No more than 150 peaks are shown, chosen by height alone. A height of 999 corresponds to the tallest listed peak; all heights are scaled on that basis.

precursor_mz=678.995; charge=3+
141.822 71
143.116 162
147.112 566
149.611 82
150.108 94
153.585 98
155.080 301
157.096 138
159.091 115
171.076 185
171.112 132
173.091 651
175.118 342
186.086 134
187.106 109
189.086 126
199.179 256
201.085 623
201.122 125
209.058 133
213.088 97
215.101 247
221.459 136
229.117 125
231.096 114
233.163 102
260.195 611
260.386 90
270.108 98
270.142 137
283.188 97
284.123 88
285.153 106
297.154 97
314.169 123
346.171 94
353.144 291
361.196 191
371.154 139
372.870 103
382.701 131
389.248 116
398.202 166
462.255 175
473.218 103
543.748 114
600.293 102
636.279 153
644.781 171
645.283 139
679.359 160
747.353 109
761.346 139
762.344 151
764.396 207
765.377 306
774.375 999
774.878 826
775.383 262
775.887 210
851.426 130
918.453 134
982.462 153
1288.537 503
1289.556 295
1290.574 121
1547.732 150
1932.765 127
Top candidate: AETSVPGSMREEWLSDLK
Posterior probability: 90%
Other candidates: -
PTMs: none; Formula: C87H139N23O31S; Monoisotopic mass: 2033.9728 Da; Backbone bonds with an ion: 6 of 17; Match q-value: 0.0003; From protein: DUF3501 domain-containing protein (NITMOv2_4339, A0A0K2GIE2); Position in protein: 176-193; Protein's organism: Nitrospira moscoviensis; Order not shown by the fragments: T3-V5, P6-L14, S15-D16
Labelled peaks: 147.112 [y1]; 260.195 [y2]; 462.255 [y4]; 1547.732 [y13]; 774.375 [y13++]; 982.462 [y17++]; 201.085 [b2]; 765.377 [y13-H2O++]; 284.123 [b3-H2O]; 371.154 [b4-H2O]; 173.091 [a2]; 159.091 [imm(W)]; 774.878 [y13++ 13C]; 775.383 [y13++ 13C2]; 775.887 [y13++ 13C3]

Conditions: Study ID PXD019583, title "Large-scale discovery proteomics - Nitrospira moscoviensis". Derived from Nitrospira moscoviensis. Conditions of this sample: run type: fraction series; strain: M-1; genome: NZ_CP011801.1; material: cells; medium: NOB mineral salts medium with nitrite; setting: membrane bioreactor, steady state; extract: soluble protein fraction, high pH reversed-phase fractionated; fraction: high pH fraction 4. Proteins were digested with trypsin. The measurements were made on Q Exactive.